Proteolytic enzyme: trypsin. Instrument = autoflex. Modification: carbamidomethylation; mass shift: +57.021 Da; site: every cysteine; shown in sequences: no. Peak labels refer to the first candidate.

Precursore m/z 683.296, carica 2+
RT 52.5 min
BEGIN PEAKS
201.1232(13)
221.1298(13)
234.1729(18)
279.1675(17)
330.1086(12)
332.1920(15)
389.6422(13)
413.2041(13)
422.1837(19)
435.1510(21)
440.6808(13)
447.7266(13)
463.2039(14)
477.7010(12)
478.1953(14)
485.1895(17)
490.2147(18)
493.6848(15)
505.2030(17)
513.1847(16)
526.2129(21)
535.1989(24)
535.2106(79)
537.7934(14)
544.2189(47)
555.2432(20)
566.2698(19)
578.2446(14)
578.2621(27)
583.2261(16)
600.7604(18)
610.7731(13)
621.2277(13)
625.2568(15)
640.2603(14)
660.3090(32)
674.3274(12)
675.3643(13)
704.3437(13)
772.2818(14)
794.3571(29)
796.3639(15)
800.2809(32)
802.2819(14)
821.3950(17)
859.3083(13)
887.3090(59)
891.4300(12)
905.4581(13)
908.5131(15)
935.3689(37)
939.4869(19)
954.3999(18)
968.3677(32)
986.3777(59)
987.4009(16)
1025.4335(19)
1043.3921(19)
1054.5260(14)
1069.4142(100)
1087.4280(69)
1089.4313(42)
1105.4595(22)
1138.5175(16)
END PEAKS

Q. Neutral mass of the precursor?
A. Applying (m/z − 1.00728) × 2 yields 1364.577 Da.

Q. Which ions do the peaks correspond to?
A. y(2) +LF (279.1675), b(5) (583.2261), b(6) +G (640.2603), b(7) +C (800.2809), b(8) +S (887.3090), b(9) +V (986.3777), b(9)^2 (493.6848), b(10) +T (1087.4280), b(10)^2 (544.2189), b(11)^2 +L (600.7604), b(8)-H2O^2 (435.1510), b(9)-H2O (968.3677), b(10)-H2O (1069.4142), b(10)-H2O^2 (535.2106), a(7) (772.2818), internal VT (201.1232)

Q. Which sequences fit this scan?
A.
1) DCVAHGCSVTLF 0.99

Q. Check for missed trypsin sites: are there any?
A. Missed sites: 0.

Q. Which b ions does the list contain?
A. b5, b6, b7, b8, b9, b10 and b11.

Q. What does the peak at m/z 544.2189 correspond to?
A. It is b(10)^2 at m/z 544.2189: the first 10 residues (DCVAHGCSVT), charge 2+.